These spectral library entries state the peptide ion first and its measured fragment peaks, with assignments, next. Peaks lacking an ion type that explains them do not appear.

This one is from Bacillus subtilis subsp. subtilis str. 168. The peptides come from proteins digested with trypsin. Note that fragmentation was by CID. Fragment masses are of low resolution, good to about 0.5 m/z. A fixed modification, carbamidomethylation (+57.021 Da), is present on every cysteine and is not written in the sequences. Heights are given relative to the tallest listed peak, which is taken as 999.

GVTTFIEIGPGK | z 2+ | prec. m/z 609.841
301.2	193	y3
341.2	115	b4-H2O or y4-NH3
358.2	308	y4
471.3	257	y5
488.3	209	b5-H2O
506.4	146	b5
523.0	95	y10-H2O²⁺
531.8	377	y10²⁺
600.7	999	parent-H2O²⁺
713.5	686	y7
714.5	219	y7 13C
730.6	83	b7-H2O
748.5	164	b7
860.6	327	y8
861.5	374	b8
862.5	108	b8 13C
900.6	58	b9-H2O
918.5	317	b9
919.6	119	b9 13C
961.6	141	y9
1062.7	101	y10
ID confidence: secure

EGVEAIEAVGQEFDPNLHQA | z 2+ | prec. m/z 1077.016
468.4	112	y4 or b5-H2O
581.4	75	b6-H2O
679.4	602	y6
680.4	119	y6 13C
710.4	67	b7-H2O
781.3	146	b8-H2O
794.5	239	y7
799.5	180	b8
880.5	99	b9-H2O
898.5	303	b9
899.5	71	b9 13C
941.6	241	y8
955.6	74	b10
1032.8	102	b19²⁺
1052.6	138	y9-H2O
1053.7	80	y9-H2O 13C
1198.6	112	y10
1212.7	127	b12
1255.7	999	y11
1256.7	448	y11 13C
1354.8	247	y12
1355.7	129	y12 13C
1359.6	199	b13
1425.8	207	y13
1426.9	128	y13 13C
1474.8	343	b14
1475.8	169	b14 13C
1554.9	222	y14
1555.9	130	y14 13C
ID confidence: secure